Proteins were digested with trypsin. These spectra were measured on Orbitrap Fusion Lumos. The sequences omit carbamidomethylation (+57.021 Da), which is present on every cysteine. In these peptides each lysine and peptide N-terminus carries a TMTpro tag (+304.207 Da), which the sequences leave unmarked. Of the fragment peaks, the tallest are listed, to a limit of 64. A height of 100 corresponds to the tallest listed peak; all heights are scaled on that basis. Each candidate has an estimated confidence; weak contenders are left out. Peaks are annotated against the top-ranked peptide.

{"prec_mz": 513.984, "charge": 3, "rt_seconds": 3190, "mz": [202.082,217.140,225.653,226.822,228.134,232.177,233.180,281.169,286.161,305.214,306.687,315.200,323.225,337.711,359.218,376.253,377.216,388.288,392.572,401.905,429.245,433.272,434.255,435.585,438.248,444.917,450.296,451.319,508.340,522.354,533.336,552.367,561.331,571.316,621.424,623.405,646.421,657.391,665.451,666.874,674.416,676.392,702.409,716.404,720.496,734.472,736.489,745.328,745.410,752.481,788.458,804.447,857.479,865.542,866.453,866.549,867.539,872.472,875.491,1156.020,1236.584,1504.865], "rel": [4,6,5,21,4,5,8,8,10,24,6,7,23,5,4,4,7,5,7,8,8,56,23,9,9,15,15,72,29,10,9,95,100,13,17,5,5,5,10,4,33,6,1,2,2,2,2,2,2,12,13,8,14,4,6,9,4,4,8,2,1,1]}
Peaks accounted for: {"y1 +K": 451.319, "y2 +T": 552.367, "y3 +L": 665.451, "y4 +S": 752.481, "b1 +Q": 433.272, "b2 +Q": 561.331, "b3 +L": 674.416, "b4 +N": 788.458, "b5 +S": 875.491, "y4-H2O": 734.472, "b3-NH3": 657.391, "b5-H2O": 857.479, "a2": 533.336, "a3": 646.421, "NS internal": 202.082, "LN internal": 228.134, "tag ion": 305.214}
Candidate: QQLNSLTK
ID confidence: 0.99
Mods: only the fixed ones
Chemical formula: C55[13C]14H120N14[15N]4O20
Monoisotopic mass: 1538.9277 Da
Intensity explained: 57%
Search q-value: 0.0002
Precursor neutral mass: 1538.930 Da